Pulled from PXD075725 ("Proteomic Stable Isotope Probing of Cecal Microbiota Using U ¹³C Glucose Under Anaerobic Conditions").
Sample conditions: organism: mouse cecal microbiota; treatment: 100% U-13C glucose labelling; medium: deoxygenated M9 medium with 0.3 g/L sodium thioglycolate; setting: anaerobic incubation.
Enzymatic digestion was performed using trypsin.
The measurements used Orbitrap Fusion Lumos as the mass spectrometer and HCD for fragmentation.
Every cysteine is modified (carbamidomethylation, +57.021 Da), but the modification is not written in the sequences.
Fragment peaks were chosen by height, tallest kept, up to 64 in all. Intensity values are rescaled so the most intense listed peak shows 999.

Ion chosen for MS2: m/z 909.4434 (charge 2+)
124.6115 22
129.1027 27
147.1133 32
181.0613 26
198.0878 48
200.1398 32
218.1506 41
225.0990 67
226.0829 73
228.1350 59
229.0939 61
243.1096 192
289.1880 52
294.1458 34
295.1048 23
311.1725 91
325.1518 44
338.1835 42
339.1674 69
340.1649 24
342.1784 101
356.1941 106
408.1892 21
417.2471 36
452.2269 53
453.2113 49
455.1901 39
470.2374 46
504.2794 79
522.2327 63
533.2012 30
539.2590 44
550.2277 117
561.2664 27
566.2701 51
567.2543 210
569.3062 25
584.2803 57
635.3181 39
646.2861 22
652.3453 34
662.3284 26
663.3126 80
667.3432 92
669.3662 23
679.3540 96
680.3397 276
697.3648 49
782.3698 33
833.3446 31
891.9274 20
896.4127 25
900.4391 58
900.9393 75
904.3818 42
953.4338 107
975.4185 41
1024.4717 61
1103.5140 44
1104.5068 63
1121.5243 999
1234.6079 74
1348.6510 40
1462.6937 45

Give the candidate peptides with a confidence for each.
QNINNLPAGNDYSQAAK
Assignment confidence: 99%
Alternatives: none close

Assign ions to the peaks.
- 147.1133: y(1)
- 218.1506: y(2)
- 289.1880: y(3)
- 417.2471: y(4)
- 504.2794: y(5)
- 667.3432: y(6)
- 782.3698: y(7)
- 896.4127: y(8)
- 953.4338: y(9)
- 1024.4717: y(10)
- 1121.5243: y(11)
- 561.2664: y(11)^2
- 1234.6079: y(12)
- 1348.6510: y(13)
- 1462.6937: y(14)
- 243.1096: b(2)
- 356.1941: b(3)
- 470.2374: b(4)
- 584.2803: b(5)
- 697.3648: b(6)
- 129.1027: y(1)-18
- 200.1398: y(2)-18
- 1103.5140: y(11)-18
- 1104.5068: y(11)-17
- 225.0990: b(2)-18
- 226.0829: b(2)-17
- 338.1835: b(3)-18
- 339.1674: b(3)-17
- 452.2269: b(4)-18
- 453.2113: b(4)-17
- 566.2701: b(5)-18
- 567.2543: b(5)-17
- 679.3540: b(6)-18
- 680.3397: b(6)-17
- 669.3662: a(6)
- 900.4391: prec-18^2
- 900.9393: prec-17^2
- 228.1350: internal-NI
- 229.0939: internal-NN
- 340.1649: internal-PAGN
- 342.1784: internal-NIN
- 455.1901: internal-PAGND